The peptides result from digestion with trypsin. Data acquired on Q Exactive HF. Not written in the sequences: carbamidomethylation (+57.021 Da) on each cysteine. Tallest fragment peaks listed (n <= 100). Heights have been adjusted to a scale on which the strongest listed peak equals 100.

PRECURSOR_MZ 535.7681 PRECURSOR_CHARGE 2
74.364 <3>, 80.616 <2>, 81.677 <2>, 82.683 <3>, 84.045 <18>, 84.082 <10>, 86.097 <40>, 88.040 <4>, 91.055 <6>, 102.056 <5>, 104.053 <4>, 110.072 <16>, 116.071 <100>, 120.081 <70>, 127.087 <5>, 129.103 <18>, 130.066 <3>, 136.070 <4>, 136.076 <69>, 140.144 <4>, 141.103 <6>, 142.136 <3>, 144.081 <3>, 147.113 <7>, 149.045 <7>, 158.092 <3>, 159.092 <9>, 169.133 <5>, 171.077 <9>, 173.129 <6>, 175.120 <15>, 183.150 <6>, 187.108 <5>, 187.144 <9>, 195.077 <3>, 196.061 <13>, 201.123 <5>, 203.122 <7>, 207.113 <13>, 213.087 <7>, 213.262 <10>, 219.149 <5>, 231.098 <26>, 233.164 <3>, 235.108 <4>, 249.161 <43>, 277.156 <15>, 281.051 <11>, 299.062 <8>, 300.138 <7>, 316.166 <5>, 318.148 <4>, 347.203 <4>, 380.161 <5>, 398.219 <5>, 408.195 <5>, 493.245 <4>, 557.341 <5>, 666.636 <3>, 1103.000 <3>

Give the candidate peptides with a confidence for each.
YIMVSFVDP, 90%

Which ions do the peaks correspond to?
116.071 y1, 231.098 y2, 277.156 b2, 408.195 b3, 213.087 y2-H2O, 249.161 a2, 187.108 VS internal, 207.113 SF-CO internal, 235.108 SF internal, 300.138 MVS-H2O internal, 318.148 MVS internal, 86.097 L/I immonium, 88.040 D immonium, 104.053 M immonium, 120.081 F immonium, 136.076 Y immonium

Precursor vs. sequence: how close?
The theoretical m/z is 535.7650, which gives an error of +5.8 ppm.

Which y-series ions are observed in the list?
y1 and y2.

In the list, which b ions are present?
b2 and b3.

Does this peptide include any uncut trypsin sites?
None present.